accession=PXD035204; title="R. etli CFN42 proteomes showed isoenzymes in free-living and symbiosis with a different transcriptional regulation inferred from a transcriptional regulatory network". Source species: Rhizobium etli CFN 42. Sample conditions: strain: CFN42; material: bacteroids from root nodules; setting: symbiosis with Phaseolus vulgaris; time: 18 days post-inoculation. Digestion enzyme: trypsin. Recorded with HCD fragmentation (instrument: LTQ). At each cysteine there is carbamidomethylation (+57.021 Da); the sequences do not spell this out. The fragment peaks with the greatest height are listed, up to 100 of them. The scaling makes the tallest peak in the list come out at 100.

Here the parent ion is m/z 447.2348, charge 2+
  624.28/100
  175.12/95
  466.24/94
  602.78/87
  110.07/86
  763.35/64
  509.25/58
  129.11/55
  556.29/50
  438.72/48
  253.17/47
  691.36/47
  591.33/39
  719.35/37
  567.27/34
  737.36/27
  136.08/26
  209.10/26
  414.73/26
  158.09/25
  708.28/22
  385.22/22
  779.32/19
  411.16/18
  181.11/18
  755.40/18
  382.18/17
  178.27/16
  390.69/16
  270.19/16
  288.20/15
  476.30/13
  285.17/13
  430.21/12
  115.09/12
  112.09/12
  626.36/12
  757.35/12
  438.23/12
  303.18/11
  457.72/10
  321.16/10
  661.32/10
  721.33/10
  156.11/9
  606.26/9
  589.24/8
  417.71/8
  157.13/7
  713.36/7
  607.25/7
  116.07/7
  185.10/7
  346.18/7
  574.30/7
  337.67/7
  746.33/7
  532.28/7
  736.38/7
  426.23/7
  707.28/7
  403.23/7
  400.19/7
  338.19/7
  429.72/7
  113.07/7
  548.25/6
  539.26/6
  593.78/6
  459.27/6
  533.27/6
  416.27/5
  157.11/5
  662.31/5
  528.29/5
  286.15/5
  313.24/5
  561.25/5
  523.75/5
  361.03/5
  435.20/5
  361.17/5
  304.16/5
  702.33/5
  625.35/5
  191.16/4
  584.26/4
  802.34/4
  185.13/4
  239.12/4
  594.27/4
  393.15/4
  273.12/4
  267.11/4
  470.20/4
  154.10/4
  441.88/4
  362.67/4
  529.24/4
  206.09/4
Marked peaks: 175.12 is y1 +R; 338.19 is y2 +Y; 509.25 is y4 +GN; 624.28 is y5 +D; 390.69 is y6 2+ +R; 270.19 is b2 +IR; 385.22 is b3 +D; 556.29 is b5 +GN; 719.35 is b6 +Y; 157.11 is y1-H2O; 158.09 is y1-NH3; 321.16 is y2-NH3; 435.20 is y3-NH3; 606.26 is y5-H2O; 607.25 is y5-NH3; 763.35 is y6-NH3; 382.18 is y6-NH3 2+; 253.17 is b2-NH3; 539.26 is b5-NH3; 702.33 is b6-NH3; 528.29 is a5; 691.36 is a6; 438.23 is prec-H2O 2+; 438.72 is prec-NH3 2+; 112.09 is imm R-NH3; 136.08 is imm Y
First choice: IRDGNYR
Match confidence: 0.99
Elemental formula: C37H60N14O12
Error: +4.0 ppm
Explained intensity: 43%
Cleavages seen: 5 of 6
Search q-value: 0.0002
Source protein: Probable methyltransferase protein (RHE_PE00158, Q2K0E9)
Taxon: Rhizobium etli
Neutral mass: 892.455 Da